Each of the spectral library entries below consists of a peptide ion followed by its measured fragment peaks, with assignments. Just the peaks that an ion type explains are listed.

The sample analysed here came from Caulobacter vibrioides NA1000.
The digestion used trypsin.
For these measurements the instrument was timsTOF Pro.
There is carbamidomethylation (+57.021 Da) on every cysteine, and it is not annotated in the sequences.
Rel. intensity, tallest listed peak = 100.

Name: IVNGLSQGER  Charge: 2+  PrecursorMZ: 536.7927
361.18 6 y3
421.71 4 y8-H2O^2
489.24 26 y4
576.27 26 y5
689.36 27 y6
746.38 24 y7
843.39 7 y8-NH3
860.42 100 y8
959.50 15 y9
Assignment confidence: near certain

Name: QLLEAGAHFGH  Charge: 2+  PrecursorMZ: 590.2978
213.09 10 y2
242.15 8 b2
314.17 15 int(LEA)
337.16 11 int(AGAH)
338.21 19 b3-NH3
360.16 25 y3
413.19 12 y8^2
467.25 11 b4-NH3
469.73 15 y9^2
484.28 13 b4
497.23 13 y4
503.77 9 b10-H2O^2
568.26 9 y5
612.34 9 b6
625.28 75 y6
665.36 16 b7-H2O
696.32 100 y7
807.36 36 y8-H2O
825.37 60 y8
938.45 69 y9
1051.53 11 y10
Assignment confidence: near certain